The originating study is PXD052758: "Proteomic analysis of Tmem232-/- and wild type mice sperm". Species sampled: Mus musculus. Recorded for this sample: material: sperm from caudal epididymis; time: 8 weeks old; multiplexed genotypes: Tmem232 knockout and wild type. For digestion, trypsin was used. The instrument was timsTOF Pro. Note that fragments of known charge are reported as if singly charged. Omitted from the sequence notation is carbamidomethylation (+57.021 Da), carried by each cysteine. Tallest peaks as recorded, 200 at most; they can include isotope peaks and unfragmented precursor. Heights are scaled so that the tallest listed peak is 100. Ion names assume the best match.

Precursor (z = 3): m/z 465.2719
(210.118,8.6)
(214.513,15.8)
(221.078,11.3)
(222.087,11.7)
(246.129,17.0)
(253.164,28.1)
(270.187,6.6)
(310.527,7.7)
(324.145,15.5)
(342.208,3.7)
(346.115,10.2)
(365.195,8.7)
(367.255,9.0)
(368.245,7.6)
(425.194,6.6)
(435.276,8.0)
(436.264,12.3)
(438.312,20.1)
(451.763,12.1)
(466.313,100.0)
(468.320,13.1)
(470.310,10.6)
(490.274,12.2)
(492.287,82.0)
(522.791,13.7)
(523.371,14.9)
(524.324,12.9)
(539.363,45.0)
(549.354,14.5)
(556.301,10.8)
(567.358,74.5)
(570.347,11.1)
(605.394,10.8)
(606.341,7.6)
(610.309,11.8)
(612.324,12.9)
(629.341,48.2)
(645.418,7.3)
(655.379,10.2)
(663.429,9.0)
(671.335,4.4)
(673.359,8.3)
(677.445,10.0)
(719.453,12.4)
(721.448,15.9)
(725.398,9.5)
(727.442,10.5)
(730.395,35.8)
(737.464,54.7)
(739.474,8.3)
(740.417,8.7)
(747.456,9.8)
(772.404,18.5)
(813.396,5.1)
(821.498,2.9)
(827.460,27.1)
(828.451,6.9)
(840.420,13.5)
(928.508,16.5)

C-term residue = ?
Arginine [R].

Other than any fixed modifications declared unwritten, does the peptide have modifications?
Nope.

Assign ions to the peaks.
435.276 y(3) +FLR, 492.287 y(4) +G, 629.341 y(5) +H, 730.395 y(6) +T, 827.460 y(7) +P, 928.508 y(8) +T, 270.187 b(2) +LR, 567.358 b(5) +PVT, 451.763 b(8) 2+ +PTH, 612.324 y(5)-NH3, 253.164 b(2)-NH3, 549.354 b(5)-H2O, 747.456 b(7)-H2O, 539.363 a(5)

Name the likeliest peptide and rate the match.
LRPVTPTHGFLR (very high)

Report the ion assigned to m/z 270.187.
The peak at m/z 270.187 is the ion b(2), which here means the first 2 residues (LR), charge 1+.

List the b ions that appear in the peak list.
b2, b5 and b8.

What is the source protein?
Synemin (Synm, Q70IV5), residues 426 to 437.